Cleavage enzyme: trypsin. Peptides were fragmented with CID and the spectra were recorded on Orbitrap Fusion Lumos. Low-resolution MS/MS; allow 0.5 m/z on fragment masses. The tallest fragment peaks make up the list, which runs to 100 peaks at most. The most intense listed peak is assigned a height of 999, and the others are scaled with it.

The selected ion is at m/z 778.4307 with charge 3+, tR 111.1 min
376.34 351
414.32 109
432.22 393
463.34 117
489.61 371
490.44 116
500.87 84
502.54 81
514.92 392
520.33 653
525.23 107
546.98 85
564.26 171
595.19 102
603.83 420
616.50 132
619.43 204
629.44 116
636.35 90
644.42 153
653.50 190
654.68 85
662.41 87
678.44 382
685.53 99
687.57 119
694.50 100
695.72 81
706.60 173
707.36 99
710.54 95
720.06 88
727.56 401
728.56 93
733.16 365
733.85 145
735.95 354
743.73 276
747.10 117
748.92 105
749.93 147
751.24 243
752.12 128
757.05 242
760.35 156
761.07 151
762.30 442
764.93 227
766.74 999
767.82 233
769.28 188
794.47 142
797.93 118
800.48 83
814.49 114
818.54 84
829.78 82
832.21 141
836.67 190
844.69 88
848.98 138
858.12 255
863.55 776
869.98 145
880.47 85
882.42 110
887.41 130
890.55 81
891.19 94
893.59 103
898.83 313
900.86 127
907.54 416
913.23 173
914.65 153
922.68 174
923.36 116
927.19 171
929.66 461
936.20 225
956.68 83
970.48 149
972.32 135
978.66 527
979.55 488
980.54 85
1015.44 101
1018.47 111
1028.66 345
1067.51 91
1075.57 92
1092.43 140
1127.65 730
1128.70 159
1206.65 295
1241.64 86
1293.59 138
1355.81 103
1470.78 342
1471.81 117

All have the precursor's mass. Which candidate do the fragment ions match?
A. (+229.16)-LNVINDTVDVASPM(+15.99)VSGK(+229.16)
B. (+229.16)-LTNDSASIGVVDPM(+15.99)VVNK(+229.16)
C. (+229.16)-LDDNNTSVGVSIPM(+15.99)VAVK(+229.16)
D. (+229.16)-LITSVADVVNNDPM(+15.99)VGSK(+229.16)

Best fit: D
The b and y ions that match come to 8 for A, 4 for B, 4 for C and 24 for D.

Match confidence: 99%
Annotated peaks: 376.34 (y1), 432.22 (y6++), 463.34 (y2), 520.33 (y3), 603.83 (y9++), 619.43 (y4), 644.42 (b4), 653.50 (y10++), 678.44 (b11++), 735.95 (b12++), 743.73 (b5), 760.35 (y12++), 766.74 (y5), 767.82 (y5 iso1), 814.49 (b6), 858.12 (b14++), 863.55 (y6), 898.83 (b15-H2O++), 907.54 (b15++), 929.66 (b7), 936.20 (b16++), 978.66 (y7), 1028.66 (b8), 1075.57 (y8-NH3), 1092.43 (y8), 1127.65 (b9), 1128.70 (b9 iso1), 1206.65 (y9), 1241.64 (b10), 1355.81 (b11), 1470.78 (b12), 1471.81 (b12 iso1)